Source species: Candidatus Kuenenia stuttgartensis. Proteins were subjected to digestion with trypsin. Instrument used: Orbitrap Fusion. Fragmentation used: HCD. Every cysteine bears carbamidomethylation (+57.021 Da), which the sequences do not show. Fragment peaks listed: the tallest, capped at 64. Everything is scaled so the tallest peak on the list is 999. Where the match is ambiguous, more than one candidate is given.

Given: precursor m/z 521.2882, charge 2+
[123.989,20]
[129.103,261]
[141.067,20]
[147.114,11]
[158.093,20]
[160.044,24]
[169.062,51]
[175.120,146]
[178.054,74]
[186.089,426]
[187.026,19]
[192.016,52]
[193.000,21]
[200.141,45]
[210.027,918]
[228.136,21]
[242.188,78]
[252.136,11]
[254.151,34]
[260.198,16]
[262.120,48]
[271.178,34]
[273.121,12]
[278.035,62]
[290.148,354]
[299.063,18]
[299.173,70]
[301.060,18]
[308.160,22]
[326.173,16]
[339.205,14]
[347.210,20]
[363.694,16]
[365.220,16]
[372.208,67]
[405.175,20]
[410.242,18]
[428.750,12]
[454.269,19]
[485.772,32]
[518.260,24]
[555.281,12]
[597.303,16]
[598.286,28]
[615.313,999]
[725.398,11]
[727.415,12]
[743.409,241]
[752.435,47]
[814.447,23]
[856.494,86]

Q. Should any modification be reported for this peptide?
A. No, none to report.

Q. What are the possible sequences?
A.
  ANIKPLDDR: 0.99

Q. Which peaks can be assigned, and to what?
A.
- 158.093: a(2)
- 169.062: b(2)-17
- 175.120: y(1)
- 186.089: b(2)
- 200.141: int. NI-28
- 228.136: int. NI
- 242.188: int. IK
- 254.151: b(5)-17^2
- 271.178: a(3)
- 273.121: y(2)-17
- 290.148: y(2)
- 299.173: b(3)
- 308.160: y(5)^2
- 326.173: int. PLD
- 363.694: y(6)-17^2
- 372.208: y(6)^2
- 405.175: y(3)
- 410.242: b(4)-17
- 428.750: y(7)^2
- 454.269: int. KPLD
- 485.772: y(8)^2
- 518.260: y(4)
- 597.303: y(5)-18
- 598.286: y(5)-17
- 615.313: y(5)
- 725.398: y(6)-18
- 743.409: y(6)
- 752.435: b(7)
- 856.494: y(7)

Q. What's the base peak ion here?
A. Peak at m/z 615.313, assigned y(5): the last 5 residues (PLDDR), charge 1+.

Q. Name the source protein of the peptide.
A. Co-chaperonin GroES (groES, Q1PY42, Kuenenia stuttgartiensis), residues 2 to 10.